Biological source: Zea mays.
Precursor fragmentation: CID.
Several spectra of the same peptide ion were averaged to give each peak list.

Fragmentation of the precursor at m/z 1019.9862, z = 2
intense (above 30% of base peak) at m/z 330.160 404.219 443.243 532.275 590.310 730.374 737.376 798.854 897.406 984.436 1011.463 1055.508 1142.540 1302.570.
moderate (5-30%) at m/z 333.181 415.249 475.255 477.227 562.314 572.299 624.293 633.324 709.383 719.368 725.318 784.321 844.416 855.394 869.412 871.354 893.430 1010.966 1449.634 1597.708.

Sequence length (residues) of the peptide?
It has 19 residues.

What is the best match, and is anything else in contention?
TDIIFFC(+57.02)SPNNPTGAAASR, probability 0.99

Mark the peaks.
730.37 -> y8; 1055.51 -> y11; 590.31 -> b5; 737.38 -> b6; 1142.54 -> y12; 443.24 -> b4; 330.16 -> b3; 798.85 -> y15++; 897.41 -> b7; 1302.57 -> y13; 1011.46 -> parent-NH3++; 984.44 -> b8; 404.22 -> y4; 532.28 -> y6; 333.18 -> y3; 855.39 -> y16++; 1010.97 -> parent-H2O++; 562.31 -> a5; 1449.63 -> y14; 844.42 -> y9; 475.26 -> y5; 725.32 -> y14++; 709.38 -> a6; 415.25 -> a4; 633.32 -> y7; 719.37 -> b6-H2O; 572.30 -> b5-H2O; 869.41 -> a7

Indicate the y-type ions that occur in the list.
y3, y4, y5, y6, y7, y8, y9, y11, y12, y13, y14, y15 and y16.